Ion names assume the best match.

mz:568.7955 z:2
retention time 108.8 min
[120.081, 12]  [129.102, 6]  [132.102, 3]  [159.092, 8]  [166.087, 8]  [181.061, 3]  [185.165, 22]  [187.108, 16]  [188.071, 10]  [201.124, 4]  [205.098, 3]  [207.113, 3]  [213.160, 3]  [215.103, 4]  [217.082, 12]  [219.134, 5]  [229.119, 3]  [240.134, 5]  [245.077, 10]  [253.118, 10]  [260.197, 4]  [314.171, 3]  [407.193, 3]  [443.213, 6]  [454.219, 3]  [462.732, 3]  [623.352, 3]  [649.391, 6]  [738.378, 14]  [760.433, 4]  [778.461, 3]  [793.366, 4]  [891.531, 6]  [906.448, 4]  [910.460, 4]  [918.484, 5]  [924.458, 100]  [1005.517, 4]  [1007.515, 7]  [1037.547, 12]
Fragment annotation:
  166.087 y(1)
  253.118 y(2)
  215.103 b(2)
  314.171 b(3)
  443.213 b(4)
  187.108 a(2)
  120.081 Imm-F
Peptide call: DVVEVAGLTSF
P(correct): 99%
Lower-ranked matches: none found
Theoretical neutral mass: 1135.5761 Da
Error: +0.3 ppm
Matched intensity: 17%
Cleavages seen: 5 of 10
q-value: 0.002
Source protein: Sperm-associated antigen 7 (SPAG7, O75391)
Residues: 83-93
Organism: Homo sapiens
Residues the ladder does not order: D1-V2, V5-T9
Likely co-fragmented peptide: VLWDRTFSL/2 at m/z 568.81, with y(1) 132.102, b(2) 213.160, y(2) 219.134, y(5) 623.352, y(6) 738.378, b(7) 918.484, y(7) 924.458, b(8) 1005.517, y(8) 1037.547

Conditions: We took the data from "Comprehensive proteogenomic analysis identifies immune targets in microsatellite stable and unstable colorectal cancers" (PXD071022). Organism: Homo sapiens. Sample details: material: primary tumor tissue (large intestine); clinical group: colorectal adenocarcinoma; extract: HLA class I peptides (W6/32 immunoprecipitation). A protease was not used on the sample before the peptides were measured. Note that the instrument was Orbitrap Ascend.